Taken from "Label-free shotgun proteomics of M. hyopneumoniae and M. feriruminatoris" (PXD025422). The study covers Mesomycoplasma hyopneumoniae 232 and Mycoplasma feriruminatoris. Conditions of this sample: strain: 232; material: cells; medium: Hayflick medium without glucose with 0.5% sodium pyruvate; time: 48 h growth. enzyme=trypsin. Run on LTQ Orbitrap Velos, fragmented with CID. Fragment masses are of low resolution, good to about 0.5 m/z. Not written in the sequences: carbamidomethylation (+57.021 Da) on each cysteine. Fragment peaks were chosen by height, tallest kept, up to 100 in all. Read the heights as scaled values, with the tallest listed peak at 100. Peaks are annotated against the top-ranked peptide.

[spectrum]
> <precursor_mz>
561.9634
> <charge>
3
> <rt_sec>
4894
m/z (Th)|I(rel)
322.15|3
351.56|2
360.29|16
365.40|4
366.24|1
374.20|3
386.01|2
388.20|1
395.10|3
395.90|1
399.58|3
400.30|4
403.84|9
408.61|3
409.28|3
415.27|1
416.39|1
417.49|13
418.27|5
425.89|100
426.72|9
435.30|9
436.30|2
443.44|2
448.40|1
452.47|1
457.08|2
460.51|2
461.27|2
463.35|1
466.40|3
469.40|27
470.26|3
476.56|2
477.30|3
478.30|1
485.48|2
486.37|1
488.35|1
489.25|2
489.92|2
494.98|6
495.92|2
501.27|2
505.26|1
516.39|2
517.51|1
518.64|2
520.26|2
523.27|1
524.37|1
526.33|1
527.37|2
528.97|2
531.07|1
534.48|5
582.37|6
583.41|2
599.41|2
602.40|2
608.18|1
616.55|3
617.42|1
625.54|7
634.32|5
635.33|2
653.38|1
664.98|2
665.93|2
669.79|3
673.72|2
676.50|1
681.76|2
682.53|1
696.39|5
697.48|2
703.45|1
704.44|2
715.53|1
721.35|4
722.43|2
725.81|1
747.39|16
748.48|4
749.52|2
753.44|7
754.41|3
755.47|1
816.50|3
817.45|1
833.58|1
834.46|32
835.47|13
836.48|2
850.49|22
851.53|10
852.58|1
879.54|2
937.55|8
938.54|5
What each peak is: y2 = 322.15, y7^2 = 425.89, y3 = 435.30, y3+i = 436.30, b8^2 = 466.40, y8^2 = 469.40, y4 = 582.37, y4+i = 583.41, b5 = 634.32, b5+i = 635.33, y5 = 696.39, y5+i = 697.48, b6 = 747.39, b6+i = 748.48, y6 = 753.44, y6+i = 754.41, b7 = 834.46, b7+i = 835.47, y7 = 850.49, y7+i = 851.53, y8 = 937.55, y8+i = 938.54
Match: SFRNEISPGNFIFR
Conf.: 90%
Error: +9.2 ppm
Intensity explained: 59%
Bond coverage: 8 of 13
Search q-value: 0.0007
Measured neutral mass: 1682.868 Da